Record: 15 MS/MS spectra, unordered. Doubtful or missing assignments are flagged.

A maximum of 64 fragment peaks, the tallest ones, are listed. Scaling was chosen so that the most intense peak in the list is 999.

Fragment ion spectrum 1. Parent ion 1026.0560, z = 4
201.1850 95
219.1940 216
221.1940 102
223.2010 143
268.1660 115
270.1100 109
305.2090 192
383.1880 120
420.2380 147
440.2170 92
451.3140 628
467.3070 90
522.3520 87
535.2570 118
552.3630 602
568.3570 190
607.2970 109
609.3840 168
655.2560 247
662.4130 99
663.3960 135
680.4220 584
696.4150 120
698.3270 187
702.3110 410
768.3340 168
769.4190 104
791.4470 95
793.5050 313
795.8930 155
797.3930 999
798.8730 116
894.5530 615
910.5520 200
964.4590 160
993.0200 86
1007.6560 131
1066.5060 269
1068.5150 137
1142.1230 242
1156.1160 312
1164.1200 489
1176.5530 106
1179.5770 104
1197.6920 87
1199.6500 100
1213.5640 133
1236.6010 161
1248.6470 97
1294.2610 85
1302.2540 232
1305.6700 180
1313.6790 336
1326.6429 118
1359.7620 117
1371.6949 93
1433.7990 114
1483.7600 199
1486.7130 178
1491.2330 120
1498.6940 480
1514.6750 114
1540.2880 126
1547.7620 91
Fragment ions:
- b4, 797.3930
- y1, 451.3140
- y5, 894.5530
- y2, 552.3630
- y3, 680.4220
- b16^2+, 1164.1200
- b11, 1498.6940
- b19^2+, 1313.6790
- y4, 793.5050
- b7, 1066.5060
- int PSDPEE, 655.2560
- y18^2+, 1302.2540
- whole tag, 305.2090
- b3, 698.3270
- b9, 1236.6010
- b1, 420.2380
- y3-NH3, 663.3960
- b22^2+, 1491.2330
- int PGDL, 383.1880
- y19^2+, 1359.7620
- b8, 1179.5770
- y3-H2O, 662.4130
Sequences that fit:
- (itraq8)-DDYVPGDLGFDP(ox)LGLK(itraq8)PSDPEELITLQTK(itraq8) [30%]
- (itraq8)-DDYVPGDLGFDPLGLK(itraq8)PSDP(ox)EELITLQTK(itraq8) [20%]
- (itraq8)-DDYVPGDLGFDPLGLK(itraq8)P(ox)SDPEELITLQTK(itraq8) [20%]
Positional isomers that this scan does not fully resolve.

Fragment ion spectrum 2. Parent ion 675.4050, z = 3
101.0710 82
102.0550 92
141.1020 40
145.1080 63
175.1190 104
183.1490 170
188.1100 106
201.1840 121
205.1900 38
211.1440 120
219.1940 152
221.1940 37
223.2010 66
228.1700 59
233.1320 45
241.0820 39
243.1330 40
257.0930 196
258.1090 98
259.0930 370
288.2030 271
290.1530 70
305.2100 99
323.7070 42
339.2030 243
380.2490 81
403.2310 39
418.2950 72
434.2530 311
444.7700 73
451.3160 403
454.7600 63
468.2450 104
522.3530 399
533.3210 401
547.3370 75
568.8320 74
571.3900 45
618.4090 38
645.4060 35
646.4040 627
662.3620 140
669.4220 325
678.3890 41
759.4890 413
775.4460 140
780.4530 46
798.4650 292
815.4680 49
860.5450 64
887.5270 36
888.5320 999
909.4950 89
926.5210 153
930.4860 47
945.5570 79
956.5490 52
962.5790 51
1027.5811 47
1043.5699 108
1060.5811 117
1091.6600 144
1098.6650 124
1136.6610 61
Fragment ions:
- b5, 888.5320
- b3, 646.4040
- b4, 759.4890
- y1, 451.3160
- b2, 533.3210
- y2, 522.3530
- y3, 669.4220
- b1, 434.2530
- y4, 798.4650
- int PLQ, 339.2030
- int PL-CO, 183.1490
- y5, 926.5210
- b7, 1098.6650
- int PL, 211.1440
- int EPLQ, 468.2450
- whole tag, 305.2100
- int QQ(deam), 258.1090
- E immonium, 102.0550
- y5-NH3, 909.4950
- Q immonium, 101.0710
- y7^2+, 568.8320
- y7, 1136.6610
- y4-H2O, 780.4530
- int IE, 243.1330
- a3, 618.4090
Sequences that fit:
- (itraq8)-EVLIEPLQQ(deam)FAK(itraq8) [99%]
Bond coverage: 10 of 11 | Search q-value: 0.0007

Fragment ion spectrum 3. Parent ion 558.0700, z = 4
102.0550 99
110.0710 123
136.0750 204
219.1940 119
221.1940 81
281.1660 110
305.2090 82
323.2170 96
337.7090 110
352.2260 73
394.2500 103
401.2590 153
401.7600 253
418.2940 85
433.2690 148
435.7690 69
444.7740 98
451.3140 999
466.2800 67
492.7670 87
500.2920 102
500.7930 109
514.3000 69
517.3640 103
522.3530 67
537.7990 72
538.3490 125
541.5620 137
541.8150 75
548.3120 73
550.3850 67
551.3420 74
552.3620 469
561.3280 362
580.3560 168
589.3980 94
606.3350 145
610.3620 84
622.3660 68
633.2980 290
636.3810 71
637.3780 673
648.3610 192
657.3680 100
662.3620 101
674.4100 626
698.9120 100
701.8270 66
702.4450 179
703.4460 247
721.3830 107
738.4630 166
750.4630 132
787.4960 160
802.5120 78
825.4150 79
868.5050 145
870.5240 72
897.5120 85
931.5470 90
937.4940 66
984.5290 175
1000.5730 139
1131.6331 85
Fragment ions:
- y1, 451.3140
- y3, 637.3780
- b4, 674.4100
- b3, 561.3280
- y6, 984.5290
- y2, 580.3560
- b5, 787.4960
- b1, 433.2690
- y9^2+, 606.3350
- y4, 750.4630
- y11^2+, 721.3830
- E immonium, 102.0550
- y6^2+, 492.7670
- b9, 1131.6331
- whole tag, 305.2090
- precursor-CH4SO^4+, 541.8150
- b6-H2O, 870.5240
Sequences that fit:
- (itraq8)-QAGILTEGGISM(ox)IGEK(itraq8) at M+1 [99%]
Bond coverage: 11 of 15 | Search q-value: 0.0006

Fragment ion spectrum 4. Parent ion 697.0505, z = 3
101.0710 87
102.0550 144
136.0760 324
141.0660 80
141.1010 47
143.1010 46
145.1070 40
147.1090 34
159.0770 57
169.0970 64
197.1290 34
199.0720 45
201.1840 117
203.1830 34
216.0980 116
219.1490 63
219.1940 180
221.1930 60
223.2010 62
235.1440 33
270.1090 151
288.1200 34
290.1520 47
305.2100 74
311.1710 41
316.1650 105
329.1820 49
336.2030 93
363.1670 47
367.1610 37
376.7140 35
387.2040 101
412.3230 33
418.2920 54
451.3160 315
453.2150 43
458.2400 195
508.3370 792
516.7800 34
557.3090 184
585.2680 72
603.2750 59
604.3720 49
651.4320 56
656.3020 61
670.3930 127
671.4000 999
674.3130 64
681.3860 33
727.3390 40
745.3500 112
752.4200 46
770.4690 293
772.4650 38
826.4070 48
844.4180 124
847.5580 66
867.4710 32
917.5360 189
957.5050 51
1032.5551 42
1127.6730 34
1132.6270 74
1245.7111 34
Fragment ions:
- y3, 671.4000
- y2, 508.3370
- Y immonium, 136.0760
- y1, 451.3160
- y4, 770.4690
- int PAFAA, 458.2400
- y5, 917.5360
- int PAFAAV, 557.3090
- b3-H2O, 270.1090
- E immonium, 102.0550
- b9, 844.4180
- int SQ, 216.0980
- b8, 745.3500
- int PAF, 316.1650
- int PAFA, 387.2040
- y3^2+, 336.2030
- Q immonium, 101.0710
- b2-H2O, 141.0660
- y7, 1132.6270
- whole tag, 305.2100
- b6-H2O, 585.2680
- b7, 674.3130
- int PA, 169.0970
- b7-H2O, 656.3020
- b6, 603.2750
- b2, 159.0770
- b10, 957.5050
- int LSQ, 329.1820
- b9-H2O, 826.4070
- int SQF, 363.1670
- int PA-CO, 141.1010
- int LSQ-H2O, 311.1710
- b8-H2O, 727.3390
- b4-H2O, 367.1610
- y8, 1245.7111
- b3, 288.1200
Sequences that fit:
- ASEPAFAAVLSQFVYGK(itraq8) [99%]
Bond coverage: 12 of 16

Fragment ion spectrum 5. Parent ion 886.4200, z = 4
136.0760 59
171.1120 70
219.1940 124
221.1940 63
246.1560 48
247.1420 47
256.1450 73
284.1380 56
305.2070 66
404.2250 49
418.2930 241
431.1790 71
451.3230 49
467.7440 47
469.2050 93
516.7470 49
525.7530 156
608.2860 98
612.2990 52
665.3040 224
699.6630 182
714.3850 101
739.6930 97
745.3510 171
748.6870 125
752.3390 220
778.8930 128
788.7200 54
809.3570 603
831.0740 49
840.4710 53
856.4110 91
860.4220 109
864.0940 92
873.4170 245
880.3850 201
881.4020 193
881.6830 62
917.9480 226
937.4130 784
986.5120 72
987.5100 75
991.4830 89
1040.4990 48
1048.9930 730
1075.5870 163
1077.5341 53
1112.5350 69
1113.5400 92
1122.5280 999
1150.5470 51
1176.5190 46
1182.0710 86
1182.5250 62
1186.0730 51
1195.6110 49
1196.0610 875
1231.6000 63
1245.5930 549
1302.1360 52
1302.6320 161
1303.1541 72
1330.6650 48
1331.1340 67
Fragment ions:
- b14^2+, 1122.5280
- b15^2+, 1196.0610
- y11, 937.4130
- b13^2+, 1048.9930
- y9, 809.3570
- b16^2+, 1245.5930
- y11-CH4SO, 873.4170
- b11^2+, 917.9480
- y7, 665.3040
- y8, 752.3390
- y10, 880.3850
- b6, 881.4020
- b17^2+ isotope, 1302.6320
- y12^2+, 525.7530
- b9^2+, 778.8930
- b10^2+, 860.4220
- b8^2+, 714.3850
- y6, 608.2860
- y11^2+, 469.2050
- b14-H2O^2+, 1113.5400
- b12^2+, 991.4830
- int IG, 171.1120
- Y immonium, 136.0760
- b17^2+, 1302.1360
- y4, 404.2250
- y12-H2O^2+, 516.7470
- b13-NH3^2+, 1040.4990
- b18^2+, 1330.6650
- y2, 246.1560
- int FV, 247.1420
Sequences that fit:
- (itraq8)-SATSDDNK(itraq8)EYDFDFFVIGAGSGGM(ox)ASAR at M+3 [99%]
Bond coverage: 18 of 27 | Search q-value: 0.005

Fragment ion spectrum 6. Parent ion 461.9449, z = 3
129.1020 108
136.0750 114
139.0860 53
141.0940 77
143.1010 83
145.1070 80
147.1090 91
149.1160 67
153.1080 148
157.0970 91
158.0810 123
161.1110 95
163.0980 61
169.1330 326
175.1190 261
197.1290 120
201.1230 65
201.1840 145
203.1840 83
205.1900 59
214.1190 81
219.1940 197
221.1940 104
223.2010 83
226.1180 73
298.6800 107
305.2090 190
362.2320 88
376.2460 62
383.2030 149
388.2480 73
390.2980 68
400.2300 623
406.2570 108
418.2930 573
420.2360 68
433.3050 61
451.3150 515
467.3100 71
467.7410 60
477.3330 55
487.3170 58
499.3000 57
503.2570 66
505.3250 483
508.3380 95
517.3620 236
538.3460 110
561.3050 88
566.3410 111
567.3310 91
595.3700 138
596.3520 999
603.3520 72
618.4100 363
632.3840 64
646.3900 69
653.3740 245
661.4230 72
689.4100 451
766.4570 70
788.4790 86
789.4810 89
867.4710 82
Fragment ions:
- y5, 596.3520
- y3, 400.2300
- b1, 418.2930
- b4, 689.4100
- y1, 175.1190
- b2, 517.3620
- y3-NH3, 383.2030
- y5^2+, 298.6800
- b5, 788.4790
- y8, 867.4710
- a4, 661.4230
- a1, 390.2980
- b3, 632.3840
- y4, 499.3000
Sequences that fit:
- (itraq8)-LVN(deam)GVPVPQR [98%]
Bond coverage: 8 of 9 | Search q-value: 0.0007

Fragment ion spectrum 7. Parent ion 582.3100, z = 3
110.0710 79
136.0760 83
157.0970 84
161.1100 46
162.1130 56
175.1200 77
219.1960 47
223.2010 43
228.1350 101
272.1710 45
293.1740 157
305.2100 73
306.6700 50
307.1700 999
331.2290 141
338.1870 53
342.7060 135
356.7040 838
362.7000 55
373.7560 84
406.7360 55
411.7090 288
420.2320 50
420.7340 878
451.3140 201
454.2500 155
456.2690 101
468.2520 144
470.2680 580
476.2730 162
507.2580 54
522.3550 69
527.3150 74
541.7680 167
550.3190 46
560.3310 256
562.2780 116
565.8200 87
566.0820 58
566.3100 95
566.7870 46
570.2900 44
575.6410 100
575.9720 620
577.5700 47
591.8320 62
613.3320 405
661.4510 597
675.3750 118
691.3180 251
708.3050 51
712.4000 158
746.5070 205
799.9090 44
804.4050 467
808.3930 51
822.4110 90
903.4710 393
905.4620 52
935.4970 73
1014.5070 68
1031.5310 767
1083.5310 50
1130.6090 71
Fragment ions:
- b3^2+, 307.1700
- b5^2+, 420.7340
- b4^2+, 356.7040
- y8, 1031.5310
- precursor-NH3^3+, 575.9720
- b6^2+, 470.2680
- y6, 804.4050
- b3, 613.3320
- y7, 903.4710
- y5, 691.3180
- b2, 476.2730
- b4, 712.4000
- y4, 562.2780
- int VQ, 228.1350
- precursor-H2O^3+, 575.6410
- H immonium, 110.0710
- y1, 175.1200
- whole tag, 305.2100
- y9, 1130.6090
- y8-NH3, 1014.5070
- y8-H2O^2+, 507.2580
Sequences that fit:
- (itraq8)-GNHVQVIEC(cam)NLR at M+2 [99%]
Bond coverage: 8 of 11 | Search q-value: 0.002

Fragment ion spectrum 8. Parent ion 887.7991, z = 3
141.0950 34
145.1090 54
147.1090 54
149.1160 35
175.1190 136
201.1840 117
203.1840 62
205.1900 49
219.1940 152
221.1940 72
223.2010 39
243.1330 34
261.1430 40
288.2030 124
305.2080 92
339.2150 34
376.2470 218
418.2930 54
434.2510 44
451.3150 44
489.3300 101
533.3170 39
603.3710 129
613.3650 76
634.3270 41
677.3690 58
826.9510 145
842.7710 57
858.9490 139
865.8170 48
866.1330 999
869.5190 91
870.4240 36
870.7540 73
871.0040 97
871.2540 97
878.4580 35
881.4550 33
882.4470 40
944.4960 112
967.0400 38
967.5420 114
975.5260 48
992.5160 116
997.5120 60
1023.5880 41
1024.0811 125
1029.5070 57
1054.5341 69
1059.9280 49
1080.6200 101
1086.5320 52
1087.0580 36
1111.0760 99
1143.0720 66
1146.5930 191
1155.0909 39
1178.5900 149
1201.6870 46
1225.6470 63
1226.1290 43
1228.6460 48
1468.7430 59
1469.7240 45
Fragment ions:
- precursor-CH4SO^3+, 866.1330
- b1, 376.2470
- b19-NH3^2+, 1178.5900
- y15-CH4SO^2+, 826.9510
- y15^2+, 858.9490
- y1, 175.1190
- b3, 603.3710
- y2, 288.2030
- b16^2+, 992.5160
- b6, 944.4960
- b2, 489.3300
- y20-CH4SO^2+, 1111.0760
- y5-CH4SO, 613.3650
- y19-CH4SO^2+, 1054.5341
- y20^2+, 1143.0720
- y18-CH4SO^2+, 997.5120
- y5, 677.3690
- y18^2+, 1029.5070
- y19^2+, 1086.5320
- b14^2+, 878.4580
- precursor-H2O^3+, 881.4550
Sequences that fit:
- (itraq8)-AINPEDVGERGEAILDM(ox)LEIR at M+1 [90%]
Bond coverage: 8 of 20 | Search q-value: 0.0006

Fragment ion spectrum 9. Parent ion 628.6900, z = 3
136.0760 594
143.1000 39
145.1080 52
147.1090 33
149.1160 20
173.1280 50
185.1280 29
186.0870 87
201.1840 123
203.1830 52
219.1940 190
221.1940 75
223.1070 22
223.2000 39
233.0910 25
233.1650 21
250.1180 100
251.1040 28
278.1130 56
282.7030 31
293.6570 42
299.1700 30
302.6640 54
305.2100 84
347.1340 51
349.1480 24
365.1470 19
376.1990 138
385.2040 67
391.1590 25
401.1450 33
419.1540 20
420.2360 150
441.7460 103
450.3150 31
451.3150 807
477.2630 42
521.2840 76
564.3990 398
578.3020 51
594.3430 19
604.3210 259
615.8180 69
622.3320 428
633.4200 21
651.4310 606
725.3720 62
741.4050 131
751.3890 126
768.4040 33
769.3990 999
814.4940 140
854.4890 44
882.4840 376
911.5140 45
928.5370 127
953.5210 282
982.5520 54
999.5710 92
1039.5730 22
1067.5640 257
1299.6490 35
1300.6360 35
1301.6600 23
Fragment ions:
- b4, 769.3990
- y1, 451.3150
- y3, 651.4310
- Y immonium, 136.0760
- b3, 622.3320
- y2, 564.3990
- b5, 882.4840
- b6, 953.5210
- b3-H2O, 604.3210
- b7, 1067.5640
- b1, 420.2360
- y4, 814.4940
- a4, 741.4050
- y5, 928.5370
- b4-H2O, 751.3890
- int NY-CO, 250.1180
- y6, 999.5710
- int AN, 186.0870
- whole tag, 305.2100
- b2, 521.2840
- int NY, 278.1130
- y6-NH3, 982.5520
- y5-NH3, 911.5140
- a5, 854.4890
- b9-H2O, 1299.6490
- b9-NH3, 1300.6360
- y2^2+, 282.7030
- int IAN, 299.1700
- int IA, 185.1280
- int ANY, 349.1480
- a7, 1039.5730
- y3-H2O, 633.4200
- a3, 594.3430
Sequences that fit:
- (itraq8)-DTTFIANYSIK(itraq8) at M+3 [99%]
Bond coverage: 10 of 10 | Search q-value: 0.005

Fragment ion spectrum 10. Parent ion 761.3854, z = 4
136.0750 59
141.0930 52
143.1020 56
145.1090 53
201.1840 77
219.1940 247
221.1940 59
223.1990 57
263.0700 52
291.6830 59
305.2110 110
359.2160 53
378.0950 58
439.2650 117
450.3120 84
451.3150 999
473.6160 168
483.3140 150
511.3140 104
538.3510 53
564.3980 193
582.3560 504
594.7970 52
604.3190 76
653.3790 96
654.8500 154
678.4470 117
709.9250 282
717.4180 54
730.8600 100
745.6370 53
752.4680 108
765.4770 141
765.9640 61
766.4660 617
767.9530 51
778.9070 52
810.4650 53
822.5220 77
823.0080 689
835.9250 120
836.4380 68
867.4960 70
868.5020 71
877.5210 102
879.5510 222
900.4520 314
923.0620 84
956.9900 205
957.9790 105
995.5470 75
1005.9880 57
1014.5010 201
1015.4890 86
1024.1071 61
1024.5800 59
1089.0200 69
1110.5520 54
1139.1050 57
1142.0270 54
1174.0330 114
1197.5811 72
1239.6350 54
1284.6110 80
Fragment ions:
- y1, 451.3150
- y2, 582.3560
- b14^2+, 900.4520
- b15^2+, 956.9900
- b16^2+, 1014.5010
- b13^2+, 835.9250
- b19^2+, 1174.0330
- whole tag, 305.2110
- y4, 752.4680
- y5 isotope, 868.5020
- y5, 867.4960
- y2^2+, 291.6830
- int DM(ox)D, 378.0950
- b16-NH3^2+, 1005.9880
- b4, 717.4180
- b12^2+, 778.9070
Sequences that fit:
- (itraq8)-NNAIVGNIGHFDNEIDM(ox)DGLMK(itraq8) at M+1 [99%]
Bond coverage: 11 of 21 | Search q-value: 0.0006

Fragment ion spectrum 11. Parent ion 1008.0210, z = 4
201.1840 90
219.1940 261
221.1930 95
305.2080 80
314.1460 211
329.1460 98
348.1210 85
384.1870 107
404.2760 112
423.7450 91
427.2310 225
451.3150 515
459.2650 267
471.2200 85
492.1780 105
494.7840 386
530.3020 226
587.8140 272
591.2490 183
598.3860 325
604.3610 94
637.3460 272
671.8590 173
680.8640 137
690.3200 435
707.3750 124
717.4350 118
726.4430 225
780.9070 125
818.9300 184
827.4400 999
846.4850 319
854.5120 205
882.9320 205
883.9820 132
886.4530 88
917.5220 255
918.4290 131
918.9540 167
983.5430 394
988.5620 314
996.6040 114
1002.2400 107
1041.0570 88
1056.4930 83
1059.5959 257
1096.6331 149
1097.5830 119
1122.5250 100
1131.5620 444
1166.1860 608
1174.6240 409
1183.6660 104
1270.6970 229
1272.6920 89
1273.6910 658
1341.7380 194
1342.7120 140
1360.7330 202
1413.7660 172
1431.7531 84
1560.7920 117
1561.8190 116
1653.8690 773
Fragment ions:
- y13^2+, 827.4400
- y13, 1653.8690
- b10, 1273.6910
- y1, 451.3150
- b9, 1174.6240
- y5, 983.5430
- y2, 598.3860
- b5, 846.4850
- b7, 988.5620
- b8, 1059.5959
- b6, 917.5220
- y8, 1270.6970
- y3, 726.4430
- int GANA, 314.1460
- y4, 854.5120
- b11, 1360.7330
- y9, 1341.7380
- y13-NH3^2+, 818.9300
- b12-H2O, 1413.7660
- y6, 1096.6331
- b11-H2O, 1342.7120
- y14^2+, 883.9820
- b4, 717.4350
- b13, 1560.7920
- b1, 404.2760
- int PGSAA, 384.1870
- y7, 1183.6660
- int AAAD, 329.1460
- b3, 604.3610
- int AEM(ox), 348.1210
- int PGSAAS, 471.2200
- b12, 1431.7531
Sequences that fit:
- (itraq8)-VEALEAAADVSAEM(ox)GALGANALPGSAASSLEQQFK(itraq8) at M+1 [85%]
- (itraq8)-VEALEAAADVSAEM(ox)GALGAN(deam)ALPGSAASSLEQQFK(itraq8) [10%]
A deamidated peptide is hard to tell from a heavier isotope of the unmodified one.
Bond coverage: 23 of 34 | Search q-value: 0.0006

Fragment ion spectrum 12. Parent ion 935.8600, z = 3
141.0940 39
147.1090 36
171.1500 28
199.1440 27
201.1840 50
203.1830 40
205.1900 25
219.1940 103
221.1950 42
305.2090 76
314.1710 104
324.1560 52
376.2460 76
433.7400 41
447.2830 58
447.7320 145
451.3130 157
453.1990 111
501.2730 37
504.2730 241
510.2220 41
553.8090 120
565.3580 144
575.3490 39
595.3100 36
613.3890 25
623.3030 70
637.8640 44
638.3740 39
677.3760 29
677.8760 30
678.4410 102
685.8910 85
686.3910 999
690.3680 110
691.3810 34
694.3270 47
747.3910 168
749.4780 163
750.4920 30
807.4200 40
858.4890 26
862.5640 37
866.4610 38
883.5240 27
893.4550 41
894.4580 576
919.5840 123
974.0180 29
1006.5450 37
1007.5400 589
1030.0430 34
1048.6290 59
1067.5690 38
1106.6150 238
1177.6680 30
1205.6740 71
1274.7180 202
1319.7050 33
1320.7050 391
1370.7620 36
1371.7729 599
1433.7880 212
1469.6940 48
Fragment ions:
- y10^2+, 686.3910
- y10, 1371.7729
- b8, 1007.5400
- b7, 894.4580
- b11, 1320.7050
- b9, 1106.6150
- b12, 1433.7880
- y9, 1274.7180
- b6, 747.3910
- y4, 749.4780
- y1, 451.3130
- y2, 565.3580
- y6, 919.5840
- int PPEE, 453.1990
- b5, 690.3680
- int VVD, 314.1710
- y3, 678.4410
- whole tag, 305.2090
- b1, 376.2460
- b10, 1205.6740
- int PPEEGI, 623.3030
- y7, 1048.6290
- b2, 447.2830
- int PPE, 324.1560
- y9^2+, 637.8640
- b4, 575.3490
- a7, 866.4610
- y5, 862.5640
- y8, 1177.6680
- y10-NH3^2+, 677.8760
- int VV-CO, 171.1500
- int VV, 199.1440
Sequences that fit:
- (itraq8)-AAGADGFIVVDLPPEEGIALNK(itraq8) at M+1 [99%]
Bond coverage: 20 of 21 | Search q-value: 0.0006

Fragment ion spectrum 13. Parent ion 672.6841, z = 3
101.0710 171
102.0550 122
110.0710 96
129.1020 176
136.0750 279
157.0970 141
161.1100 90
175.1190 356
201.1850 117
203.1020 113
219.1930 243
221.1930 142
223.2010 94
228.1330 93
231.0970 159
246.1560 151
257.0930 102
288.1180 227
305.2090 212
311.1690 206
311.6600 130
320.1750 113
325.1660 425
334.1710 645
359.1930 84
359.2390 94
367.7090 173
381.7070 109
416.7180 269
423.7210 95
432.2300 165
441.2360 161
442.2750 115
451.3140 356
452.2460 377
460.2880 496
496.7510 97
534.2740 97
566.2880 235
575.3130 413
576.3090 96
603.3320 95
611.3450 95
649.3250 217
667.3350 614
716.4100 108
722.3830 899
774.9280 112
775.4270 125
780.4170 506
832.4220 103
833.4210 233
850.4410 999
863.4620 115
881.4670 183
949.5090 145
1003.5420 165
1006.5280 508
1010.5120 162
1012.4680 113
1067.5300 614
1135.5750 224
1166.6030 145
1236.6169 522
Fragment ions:
- y7, 850.4410
- y6, 722.3830
- b3, 667.3350
- b7, 1067.5300
- y11, 1236.6169
- y9, 1006.5280
- b4, 780.4170
- y4, 460.2880
- y5, 575.3130
- b1, 452.2460
- y1, 175.1190
- y7-H2O^2+, 416.7180
- b2, 566.2880
- y7-NH3, 833.4210
- int TEG, 288.1180
- y10, 1135.5750
- b3-H2O, 649.3250
- whole tag, 305.2090
- b5, 881.4670
- int GV-CO, 129.1020
- Q immonium, 101.0710
- b6, 1010.5120
- int TE, 231.0970
- y2, 246.1560
- y8, 949.5090
- b8, 1166.6030
- int GV, 157.0970
- E immonium, 102.0550
- b5-H2O, 863.4620
- y4-H2O, 442.2750
- int TE-CO, 203.1020
- y7-H2O, 832.4220
- y3, 359.2390
- int VQ, 228.1330
Sequences that fit:
- (itraq8)-M(ox)NTITEGVQFDTIAR [99%]
Bond coverage: 14 of 14 | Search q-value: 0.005

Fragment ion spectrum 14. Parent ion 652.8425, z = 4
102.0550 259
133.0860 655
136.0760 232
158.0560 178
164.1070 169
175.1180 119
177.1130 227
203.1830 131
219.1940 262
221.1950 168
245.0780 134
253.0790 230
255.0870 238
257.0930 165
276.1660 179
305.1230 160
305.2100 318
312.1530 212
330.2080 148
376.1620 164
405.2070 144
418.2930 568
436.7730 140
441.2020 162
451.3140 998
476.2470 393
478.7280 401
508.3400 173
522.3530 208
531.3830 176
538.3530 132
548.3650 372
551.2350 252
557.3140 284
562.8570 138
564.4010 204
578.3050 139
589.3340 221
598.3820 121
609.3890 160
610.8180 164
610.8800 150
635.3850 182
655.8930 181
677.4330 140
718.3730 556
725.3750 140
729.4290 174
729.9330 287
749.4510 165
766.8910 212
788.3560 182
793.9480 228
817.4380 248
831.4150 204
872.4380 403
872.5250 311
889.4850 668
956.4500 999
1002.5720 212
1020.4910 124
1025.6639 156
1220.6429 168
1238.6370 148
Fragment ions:
- b1, 418.2930
- y6, 718.3730
- y4, 476.2470
- whole tag, 305.2100
- E immonium, 102.0550
- y7, 817.4380
- y5, 589.3340
- y2, 276.1660
- b2, 531.3830
- b4, 749.4510
- y3, 405.2070
- y1, 175.1180
Sequences that fit:
- (itraq8)-LLM(ox)AVGTAC(cam)PVDELVEIAETR at M+1 [99%]
Bond coverage: 10 of 20 | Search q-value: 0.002

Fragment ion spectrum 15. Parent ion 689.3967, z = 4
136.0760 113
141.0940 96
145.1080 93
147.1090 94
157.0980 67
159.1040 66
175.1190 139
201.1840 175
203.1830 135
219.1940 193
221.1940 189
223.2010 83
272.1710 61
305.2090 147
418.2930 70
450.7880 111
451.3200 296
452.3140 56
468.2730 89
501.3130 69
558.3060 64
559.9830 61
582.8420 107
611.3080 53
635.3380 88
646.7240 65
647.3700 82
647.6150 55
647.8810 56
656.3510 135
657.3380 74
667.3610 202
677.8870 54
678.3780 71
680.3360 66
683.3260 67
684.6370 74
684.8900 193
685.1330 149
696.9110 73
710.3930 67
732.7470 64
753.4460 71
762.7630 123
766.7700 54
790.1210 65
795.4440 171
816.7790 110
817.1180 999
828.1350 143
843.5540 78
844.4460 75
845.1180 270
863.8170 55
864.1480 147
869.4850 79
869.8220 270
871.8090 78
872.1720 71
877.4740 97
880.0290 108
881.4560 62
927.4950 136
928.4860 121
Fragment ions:
- precursor-NH3^4+, 684.8900
- y11^2+, 795.4440
- whole tag, 305.2090
- b13^3+, 828.1350
- y1, 175.1190
- y13^2+, 927.4950
- y14^3+, 762.7630
- Y immonium, 136.0760
- b2^2+, 450.7880
- b4^2+, 582.8420
- b1, 468.2730
- b5^2+, 647.3700
- precursor-H2O^4+, 684.6370
- b6^2+, 696.9110
- b7^2+, 753.4460
- b3^2+, 501.3130
- b8^3+, 646.7240
- b12^3+, 790.1210
- y5, 558.3060
- b10^3+, 732.7470
- y2, 272.1710
Sequences that fit:
- (itraq8)-YK(itraq8)TYEVLK(itraq8)EETANPR at M+1 [99%]
Bond coverage: 12 of 14 | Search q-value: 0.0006

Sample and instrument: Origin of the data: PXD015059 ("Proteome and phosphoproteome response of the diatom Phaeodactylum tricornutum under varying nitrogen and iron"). Taxonomy: Phaeodactylum tricornutum. Protease: trypsin. Acquired on LTQ Orbitrap Velos.